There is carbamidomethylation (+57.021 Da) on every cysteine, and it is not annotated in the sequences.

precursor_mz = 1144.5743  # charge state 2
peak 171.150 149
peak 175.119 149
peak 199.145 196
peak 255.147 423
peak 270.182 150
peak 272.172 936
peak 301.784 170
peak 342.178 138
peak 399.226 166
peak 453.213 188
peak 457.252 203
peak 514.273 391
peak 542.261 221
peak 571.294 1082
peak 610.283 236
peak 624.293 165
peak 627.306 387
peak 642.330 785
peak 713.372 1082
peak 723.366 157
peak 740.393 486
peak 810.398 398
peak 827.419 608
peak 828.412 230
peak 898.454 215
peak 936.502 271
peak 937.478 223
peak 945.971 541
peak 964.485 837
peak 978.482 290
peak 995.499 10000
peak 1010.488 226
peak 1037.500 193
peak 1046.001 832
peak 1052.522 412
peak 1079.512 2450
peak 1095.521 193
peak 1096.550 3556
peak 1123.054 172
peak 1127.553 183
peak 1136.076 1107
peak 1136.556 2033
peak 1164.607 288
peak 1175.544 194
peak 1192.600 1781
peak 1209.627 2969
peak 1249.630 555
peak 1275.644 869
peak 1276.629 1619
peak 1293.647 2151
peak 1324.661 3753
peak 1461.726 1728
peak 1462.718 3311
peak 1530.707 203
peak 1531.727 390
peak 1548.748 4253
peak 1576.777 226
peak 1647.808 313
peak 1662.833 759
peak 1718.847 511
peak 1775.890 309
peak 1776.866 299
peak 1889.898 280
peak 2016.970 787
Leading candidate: VVAENNLSHDLTPANAAGGGGAPR
Reliability: secure
Other candidates: none close
Monoisotopic mass: 2287.1305 Da; Precursor error: +1.5 ppm; Share of listed intensity explained: 79%; Backbone bonds with an ion: 20 of 23; Protein's organism: Sordaria macrospora; Precursor neutral mass: 2287.134 Da
Peak annotations: y12 at 995.499, y17 at 1548.748, y15 at 1324.661, y13 at 1096.550, y14 at 1209.627, b10 at 1079.512, b12 at 1293.647, b11 at 1192.600, b14 at 1461.726, b12-NH3 at 1276.629, precursor-NH3^2+ at 1136.076, y7 at 571.294, y9 at 713.372, y2 at 272.172, b12-H2O at 1275.644, b9 at 964.485, b22 at 2016.970, y8 at 642.330, b8 at 827.419, b7 at 740.393, y2-NH3 at 255.147, b8-NH3 at 810.398, y6 at 514.273, y17-NH3 at 1531.727, b6 at 627.306, y19 at 1775.890, y12-NH3 at 978.482, a11 at 1164.607, y20 at 1889.898, b6-NH3 at 610.283, y11 at 898.454, y5 at 457.252, b2 at 199.145, int. LSHD at 453.213, b4 at 399.226, b7-NH3 at 723.366, b3 at 270.182, y1 at 175.119, a2 at 171.150, int. NNL at 342.178

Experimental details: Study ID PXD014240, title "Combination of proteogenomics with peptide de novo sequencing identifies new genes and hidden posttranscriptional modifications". Sample: Sordaria macrospora. Proteins were proteolysed with trypsin.